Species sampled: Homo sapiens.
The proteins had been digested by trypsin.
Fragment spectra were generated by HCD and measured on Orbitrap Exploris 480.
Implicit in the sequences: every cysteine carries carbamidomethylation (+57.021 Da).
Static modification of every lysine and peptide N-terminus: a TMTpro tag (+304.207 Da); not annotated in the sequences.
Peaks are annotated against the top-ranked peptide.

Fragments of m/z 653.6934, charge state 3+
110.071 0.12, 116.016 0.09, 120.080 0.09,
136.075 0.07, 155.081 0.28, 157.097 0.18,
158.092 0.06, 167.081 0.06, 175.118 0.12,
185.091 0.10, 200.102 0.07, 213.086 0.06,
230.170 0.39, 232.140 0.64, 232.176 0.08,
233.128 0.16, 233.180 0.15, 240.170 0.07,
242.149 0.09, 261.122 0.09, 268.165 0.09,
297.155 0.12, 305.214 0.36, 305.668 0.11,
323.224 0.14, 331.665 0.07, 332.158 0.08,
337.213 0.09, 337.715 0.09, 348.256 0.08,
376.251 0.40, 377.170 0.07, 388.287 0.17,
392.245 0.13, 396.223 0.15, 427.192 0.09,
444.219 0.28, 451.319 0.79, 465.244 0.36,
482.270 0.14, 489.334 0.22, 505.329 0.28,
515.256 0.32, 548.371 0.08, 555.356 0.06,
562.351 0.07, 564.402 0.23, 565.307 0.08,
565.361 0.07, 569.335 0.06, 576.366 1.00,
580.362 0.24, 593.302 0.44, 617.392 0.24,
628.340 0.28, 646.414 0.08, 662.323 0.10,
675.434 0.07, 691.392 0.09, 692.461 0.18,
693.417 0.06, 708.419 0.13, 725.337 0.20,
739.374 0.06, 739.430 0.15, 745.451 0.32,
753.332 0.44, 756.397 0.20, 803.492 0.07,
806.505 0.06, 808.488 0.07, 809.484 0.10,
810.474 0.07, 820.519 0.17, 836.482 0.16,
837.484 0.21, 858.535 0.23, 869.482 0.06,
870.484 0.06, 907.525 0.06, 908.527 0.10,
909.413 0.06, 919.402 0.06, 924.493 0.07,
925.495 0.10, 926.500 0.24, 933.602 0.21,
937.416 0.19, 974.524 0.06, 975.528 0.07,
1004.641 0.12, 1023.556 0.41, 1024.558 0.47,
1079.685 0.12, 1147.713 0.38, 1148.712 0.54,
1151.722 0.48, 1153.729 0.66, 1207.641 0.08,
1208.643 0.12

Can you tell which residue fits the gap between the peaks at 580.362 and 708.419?
It works out to 128.057, which fits glutamine (Q) (residue mass 128.059).

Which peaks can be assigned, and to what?
* 451.319 = y1 +K
* 580.362 = y2 +E
* 708.419 = y3 +Q
* 924.493 = y5 +DT
* 392.245 = b1 +S
* 505.329 = b2 +L
* 576.366 = b3 +A
* 836.482 = b5 +PY
* 907.525 = b6 +A
* 562.351 = y2-H2O
* 691.392 = y3-NH3
* 548.371 = a3
* 808.488 = a5
* 136.075 = Y immonium
* 305.214 = whole tag

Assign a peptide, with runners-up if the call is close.
SLAPYAQDTQEK, 0.99

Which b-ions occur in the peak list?
b1, b2, b3, b5 and b6.

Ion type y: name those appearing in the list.
y1, y2, y3 and y5.

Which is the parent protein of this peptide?
Apolipoprotein A-IV (APOA4, P06727), residues 222 to 233.

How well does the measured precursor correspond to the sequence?
Calc. m/z 653.6941, error -1.1 ppm.